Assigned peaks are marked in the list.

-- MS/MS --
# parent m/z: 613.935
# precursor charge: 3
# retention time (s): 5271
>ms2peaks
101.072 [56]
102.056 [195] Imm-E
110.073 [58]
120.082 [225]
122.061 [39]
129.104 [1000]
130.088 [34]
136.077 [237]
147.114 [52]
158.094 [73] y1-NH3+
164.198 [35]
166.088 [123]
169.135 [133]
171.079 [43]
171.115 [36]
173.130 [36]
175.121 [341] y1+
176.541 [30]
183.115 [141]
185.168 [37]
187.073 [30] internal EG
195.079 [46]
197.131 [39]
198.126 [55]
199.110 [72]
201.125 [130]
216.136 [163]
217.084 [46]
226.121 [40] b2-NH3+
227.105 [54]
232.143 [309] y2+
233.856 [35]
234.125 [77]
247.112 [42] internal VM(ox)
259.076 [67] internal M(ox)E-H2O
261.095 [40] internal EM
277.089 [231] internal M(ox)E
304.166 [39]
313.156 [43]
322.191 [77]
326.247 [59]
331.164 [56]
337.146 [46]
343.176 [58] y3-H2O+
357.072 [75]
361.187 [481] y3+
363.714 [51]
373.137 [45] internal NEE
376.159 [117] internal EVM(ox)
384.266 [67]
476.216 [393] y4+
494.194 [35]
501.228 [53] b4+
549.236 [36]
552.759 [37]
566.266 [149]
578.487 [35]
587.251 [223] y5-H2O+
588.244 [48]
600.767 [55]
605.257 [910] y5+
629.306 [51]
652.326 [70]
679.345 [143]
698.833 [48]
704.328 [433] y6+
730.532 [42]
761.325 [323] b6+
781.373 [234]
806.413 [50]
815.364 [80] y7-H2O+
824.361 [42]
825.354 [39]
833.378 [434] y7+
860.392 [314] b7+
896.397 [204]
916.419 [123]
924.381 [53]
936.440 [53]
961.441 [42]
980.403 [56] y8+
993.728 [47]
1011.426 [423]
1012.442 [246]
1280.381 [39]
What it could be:
  KNEEMEVM(ox)EVEDEGR	99%
Modifications: oxidation on M8; Chemical formula: C72H118N20O32S2; Calculated monoisotopic mass: 1838.7662 Da; Matched intensity: 47%; Bond coverage: 10 of 14

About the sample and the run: The sample derives from Homo sapiens. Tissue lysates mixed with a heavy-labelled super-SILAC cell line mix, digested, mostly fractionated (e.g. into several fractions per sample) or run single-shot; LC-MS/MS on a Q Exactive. Sample conditions: material: cell line. Peptides were produced with trypsin as the protease. Acquired with HCD fragmentation.